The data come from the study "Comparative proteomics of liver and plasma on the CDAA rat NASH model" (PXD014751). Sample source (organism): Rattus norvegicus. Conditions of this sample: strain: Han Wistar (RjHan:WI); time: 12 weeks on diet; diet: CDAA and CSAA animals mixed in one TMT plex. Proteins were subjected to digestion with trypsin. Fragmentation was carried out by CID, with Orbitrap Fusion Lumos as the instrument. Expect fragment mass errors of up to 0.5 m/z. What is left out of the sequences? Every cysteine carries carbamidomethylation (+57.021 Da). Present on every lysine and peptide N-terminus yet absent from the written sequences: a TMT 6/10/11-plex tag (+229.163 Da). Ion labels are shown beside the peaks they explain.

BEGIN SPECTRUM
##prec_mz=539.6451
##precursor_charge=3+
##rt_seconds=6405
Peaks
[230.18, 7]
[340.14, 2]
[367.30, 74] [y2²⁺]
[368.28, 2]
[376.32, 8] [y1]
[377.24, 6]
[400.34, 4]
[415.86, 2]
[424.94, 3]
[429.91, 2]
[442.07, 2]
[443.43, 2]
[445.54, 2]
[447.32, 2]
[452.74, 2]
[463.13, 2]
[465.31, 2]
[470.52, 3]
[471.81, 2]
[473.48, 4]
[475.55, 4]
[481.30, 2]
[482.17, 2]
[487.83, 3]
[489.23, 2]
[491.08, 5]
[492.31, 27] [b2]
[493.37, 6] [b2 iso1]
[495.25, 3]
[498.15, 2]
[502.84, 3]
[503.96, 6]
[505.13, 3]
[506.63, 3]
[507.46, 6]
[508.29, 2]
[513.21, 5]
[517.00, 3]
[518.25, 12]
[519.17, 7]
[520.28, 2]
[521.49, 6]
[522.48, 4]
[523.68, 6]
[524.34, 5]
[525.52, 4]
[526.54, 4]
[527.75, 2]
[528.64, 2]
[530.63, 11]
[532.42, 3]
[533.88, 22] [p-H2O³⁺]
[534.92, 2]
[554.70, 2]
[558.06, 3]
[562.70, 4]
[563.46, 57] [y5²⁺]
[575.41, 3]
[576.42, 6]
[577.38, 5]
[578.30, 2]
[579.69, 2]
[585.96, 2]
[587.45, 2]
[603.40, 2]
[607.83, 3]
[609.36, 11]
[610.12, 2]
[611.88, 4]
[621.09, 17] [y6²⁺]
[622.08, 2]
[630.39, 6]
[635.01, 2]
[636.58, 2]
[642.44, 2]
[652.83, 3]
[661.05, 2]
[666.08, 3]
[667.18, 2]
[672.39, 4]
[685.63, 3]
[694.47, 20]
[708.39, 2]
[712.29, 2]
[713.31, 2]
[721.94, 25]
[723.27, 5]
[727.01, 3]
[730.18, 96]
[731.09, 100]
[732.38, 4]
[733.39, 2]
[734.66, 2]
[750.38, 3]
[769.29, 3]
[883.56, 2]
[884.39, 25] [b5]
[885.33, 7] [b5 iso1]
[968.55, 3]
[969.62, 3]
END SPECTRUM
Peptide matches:
1) FDYNDKK, 95%
Monoisotopic mass: 1615.9178 Da; Error: -2.7 ppm; Order not fixed by the main ion series: Y3-D5